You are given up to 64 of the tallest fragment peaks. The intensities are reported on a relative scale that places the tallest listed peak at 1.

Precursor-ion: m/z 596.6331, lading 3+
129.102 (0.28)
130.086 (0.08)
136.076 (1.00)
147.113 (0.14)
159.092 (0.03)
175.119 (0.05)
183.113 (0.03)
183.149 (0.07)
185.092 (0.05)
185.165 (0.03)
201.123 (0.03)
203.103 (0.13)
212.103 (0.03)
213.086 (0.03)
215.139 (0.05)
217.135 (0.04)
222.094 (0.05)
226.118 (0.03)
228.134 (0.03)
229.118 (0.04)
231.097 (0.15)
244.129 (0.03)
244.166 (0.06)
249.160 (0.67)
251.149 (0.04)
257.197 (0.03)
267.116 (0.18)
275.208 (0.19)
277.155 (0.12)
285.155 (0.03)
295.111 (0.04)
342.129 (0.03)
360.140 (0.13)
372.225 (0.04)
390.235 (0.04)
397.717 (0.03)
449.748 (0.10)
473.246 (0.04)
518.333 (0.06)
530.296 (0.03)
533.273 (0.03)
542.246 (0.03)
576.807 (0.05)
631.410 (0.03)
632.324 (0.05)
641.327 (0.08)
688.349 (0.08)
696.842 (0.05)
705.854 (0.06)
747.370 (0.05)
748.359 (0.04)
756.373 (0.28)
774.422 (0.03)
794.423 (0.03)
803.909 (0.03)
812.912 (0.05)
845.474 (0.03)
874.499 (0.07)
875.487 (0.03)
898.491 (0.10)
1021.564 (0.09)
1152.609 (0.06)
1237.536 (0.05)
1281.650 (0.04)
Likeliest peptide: YLTEEMFNELKDKK (very high)
Modified residues: none
Calculated monoisotopic mass: 1786.8811 Da
Error: -2.0 ppm
Intensity explained: 74%
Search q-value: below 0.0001
Precursor neutral mass: 1786.877 Da
Residues the ladder does not order: N8-E9
Fragment annotation: 129.102 y1-18, 130.086 y1-17, 136.076 imm Y, 147.113 y1, 203.103 int TE-28, 213.086 int TE-18, 215.139 int LT, 231.097 int TE, 244.129 int KD, 249.160 a2, 257.197 y2-18, 275.208 y2, 277.155 b2, 342.129 int TEE-18, 360.140 int TEE, 372.225 y3-18, 390.235 y3, 518.333 y4, 576.807 y9^2, 631.410 y5, 632.324 y10-18^2, 641.327 y10^2, 696.842 y11-18^2, 705.854 y11^2, 747.370 y12-18^2, 756.373 y12^2, 803.909 y13-18^2, 812.912 y13^2, 874.499 y7, 1021.564 y8, 1152.609 y9, 1281.650 y10

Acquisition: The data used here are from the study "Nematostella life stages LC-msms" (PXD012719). The material is from Nematostella vectensis. Protease used: trypsin. The measurements used Q Exactive as the mass spectrometer and HCD for fragmentation.